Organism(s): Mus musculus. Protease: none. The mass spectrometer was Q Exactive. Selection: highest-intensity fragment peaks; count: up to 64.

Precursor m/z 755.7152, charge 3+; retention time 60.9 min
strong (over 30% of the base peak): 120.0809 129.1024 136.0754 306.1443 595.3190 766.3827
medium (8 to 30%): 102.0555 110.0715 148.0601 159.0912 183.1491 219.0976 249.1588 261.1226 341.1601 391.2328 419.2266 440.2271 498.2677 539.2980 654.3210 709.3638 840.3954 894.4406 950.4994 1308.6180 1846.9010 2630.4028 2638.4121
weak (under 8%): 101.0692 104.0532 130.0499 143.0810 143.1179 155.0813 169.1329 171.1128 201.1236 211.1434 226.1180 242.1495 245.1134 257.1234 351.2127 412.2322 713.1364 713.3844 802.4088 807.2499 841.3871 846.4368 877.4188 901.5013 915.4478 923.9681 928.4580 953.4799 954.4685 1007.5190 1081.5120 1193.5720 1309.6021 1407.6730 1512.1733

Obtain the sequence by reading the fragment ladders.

The neutral mass calculated from the precursor m/z 755.7152 and charge 3+ is 2264.124 Da.

y-ion ladder, read starting at the C-terminus, from H2O plus a proton (19.018):
y1 148.0601: +129.0423 = E
y2 245.1134: +97.0533 = P
y4 498.2677: +253.1543 = a gap, perhaps P + R
y5 595.3190: +97.0513 = P
y6 709.3638: +114.0448 = N
y7 766.3827: +57.0189 = G
y8 894.4406: +128.0579 = Q
y9 1007.5190: +113.0784 = L/I
y11 1193.5720: +186.0530 = a gap, perhaps A + D, or E + G
y12 1308.6180: +115.0460 = D
y13 1407.6730: +99.0550 = V
y(n) 1846.9010: +439.2280 = a stretch that the mass alone does not identify
MH+ minus the last y ion: 418.23 = a stretch that the mass alone does not identify

Stepping through the b ions from the N-terminus, beginning from a proton (1.007):
b2 143.0810: +142.0737 = possibly A + A
b3 306.1443: +163.0633 = Y
b4 419.2266: +113.0823 = L/I

So far the sequence reads {142.0737}YL{439.2280}VD{186.0530}LQGNP{253.1543}PE, with masses in place of the unread parts. Each L may be isoleucine.

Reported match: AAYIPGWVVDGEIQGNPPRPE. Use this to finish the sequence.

142.0737 = AA (calculated 142.074)
439.2280 = PGWV (calculated 439.222)
186.0530 = GE (calculated 186.064)
253.1543 = PR (calculated 253.154)
Its calculated mass is 2264.123 Da, and the precursor gives 2264.124.

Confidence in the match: 99%
What each peak is: 101.0692 imm Q, 102.0555 imm E, 130.0499 y1-H2O, 136.0754 imm Y, 143.0810 b2, 148.0601 y1, 155.0813 PG internal, 159.0912 imm W, 183.1491 IP-CO internal, 211.1434 IP internal, 242.1495 IQ internal, 245.1134 y2, 306.1443 b3, 341.1601 PGW internal, 351.2127 PPR internal, 391.2328 a4, 419.2266 b4, 440.2271 PGWV internal, 498.2677 y4, 539.2980 PGWVV internal, 595.3190 y5, 654.3210 PGWVVD internal, 709.3638 y6, 766.3827 y7, 877.4188 y8-NH3, 894.4406 y8, 915.4478 y17-NH3++, 923.9681 y17++, 1007.5190 y9, 1193.5720 y11, 1308.6180 y12, 1407.6730 y13, 1846.9010 y17